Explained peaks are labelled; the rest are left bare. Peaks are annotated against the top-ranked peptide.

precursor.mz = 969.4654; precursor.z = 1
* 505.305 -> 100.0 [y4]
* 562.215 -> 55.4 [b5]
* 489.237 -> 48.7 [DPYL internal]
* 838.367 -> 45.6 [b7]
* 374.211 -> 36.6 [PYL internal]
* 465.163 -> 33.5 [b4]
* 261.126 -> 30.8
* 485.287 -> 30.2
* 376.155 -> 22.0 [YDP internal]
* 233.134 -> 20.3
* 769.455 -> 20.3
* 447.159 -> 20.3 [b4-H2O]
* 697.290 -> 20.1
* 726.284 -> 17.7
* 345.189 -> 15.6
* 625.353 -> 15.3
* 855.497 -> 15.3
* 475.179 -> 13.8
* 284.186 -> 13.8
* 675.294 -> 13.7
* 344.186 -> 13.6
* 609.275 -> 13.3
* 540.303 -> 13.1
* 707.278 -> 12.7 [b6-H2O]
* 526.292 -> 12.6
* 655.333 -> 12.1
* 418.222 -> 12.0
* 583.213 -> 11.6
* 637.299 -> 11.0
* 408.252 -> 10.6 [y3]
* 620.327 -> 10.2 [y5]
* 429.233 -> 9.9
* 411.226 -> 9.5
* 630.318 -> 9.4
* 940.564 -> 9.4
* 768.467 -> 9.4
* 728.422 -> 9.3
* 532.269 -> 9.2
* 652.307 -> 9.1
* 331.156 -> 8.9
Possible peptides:
  DAYDPYLI	99%
Modifications: none
Elemental formula: C46H64N8O15
Matched intensity: 49%
Backbone bonds with an ion: 4 of 7
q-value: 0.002
Protein match: Cyclin-Q (CCNQ, Q8N1B3)
Protein positions: 65-72
Further peaks fit a co-eluting peptide: SLLDPVPEV/1 at m/z 968.54, with 344.186 (y3), 429.233 (b4), 526.292 (b5), 540.303 (y5), 625.353 (b6), 655.333 (y6)

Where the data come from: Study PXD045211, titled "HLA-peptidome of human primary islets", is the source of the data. Taxon: Homo sapiens. The sample: material: pancreatic islets; clinical group: non-diabetic donor; treatment: none (untreated); extract: HLA class I-bound peptides (W6/32 immunoprecipitation). Take into account that no protease digestion was applied to these peptides. The instrument was timsTOF SCP.